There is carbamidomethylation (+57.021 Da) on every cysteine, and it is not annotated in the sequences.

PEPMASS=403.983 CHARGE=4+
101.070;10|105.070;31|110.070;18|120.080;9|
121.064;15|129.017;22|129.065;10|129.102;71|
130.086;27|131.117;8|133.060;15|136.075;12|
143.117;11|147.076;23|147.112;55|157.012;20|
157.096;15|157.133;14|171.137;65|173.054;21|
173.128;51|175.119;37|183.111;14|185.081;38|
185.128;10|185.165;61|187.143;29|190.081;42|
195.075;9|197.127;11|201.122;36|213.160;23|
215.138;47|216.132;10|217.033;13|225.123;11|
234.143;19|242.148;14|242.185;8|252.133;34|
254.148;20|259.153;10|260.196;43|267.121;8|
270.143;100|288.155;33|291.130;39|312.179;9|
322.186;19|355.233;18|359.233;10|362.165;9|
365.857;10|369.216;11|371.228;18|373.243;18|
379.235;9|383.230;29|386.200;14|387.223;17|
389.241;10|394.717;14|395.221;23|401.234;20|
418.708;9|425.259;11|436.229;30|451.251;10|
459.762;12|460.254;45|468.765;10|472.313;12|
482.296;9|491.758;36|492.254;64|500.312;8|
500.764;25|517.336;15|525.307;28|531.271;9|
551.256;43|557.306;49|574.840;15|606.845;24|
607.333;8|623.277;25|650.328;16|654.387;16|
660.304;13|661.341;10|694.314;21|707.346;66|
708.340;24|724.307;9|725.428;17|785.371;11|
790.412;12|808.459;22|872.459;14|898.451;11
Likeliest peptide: LSSLVIQM(ox)AHKEIK, 99%
PTMs: oxidation on M8
Calculated mass: 1611.9018 Da
Cleavages seen: 12 of 13
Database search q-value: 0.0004
Species: Homo sapiens
Peaks accounted for: 147.112 is y_1; 260.196 is y_2; 389.241 is y_3; 517.336 is y_4; 654.387 is y_5; 725.428 is y_6; 872.459 is y_7; 500.764 is y_8^2; 557.306 is y_9^2; 606.845 is y_10^2; 201.122 is b_2; 288.155 is b_3; 401.234 is b_4; 500.312 is b_5; 129.102 is y_1-H2O; 130.086 is y_1-NH3; 242.185 is y_2-H2O; 371.228 is y_3-H2O; 468.765 is y_8-CH4SO^2; 491.758 is y_8-H2O^2; 492.254 is y_8-NH3^2; 525.307 is y_9-CH4SO^2; 574.840 is y_10-CH4SO^2; 183.111 is b_2-H2O; 270.143 is b_3-H2O; 383.230 is b_4-H2O; 482.296 is b_5-H2O; 173.128 is a_2; 373.243 is a_4; 472.313 is a_5; 387.223 is internal SSLV; 101.070 is imm(Q); 110.070 is imm(H)

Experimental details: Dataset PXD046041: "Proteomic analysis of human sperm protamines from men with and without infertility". Sampled organism(s): Homo sapiens. Recorded for this sample: material: sperm; extract: acid-extracted protamines, gel bands of protamine 1 and 2. Enzymatic digestion was performed using trypsin. Analysis was carried out on Orbitrap Fusion Lumos.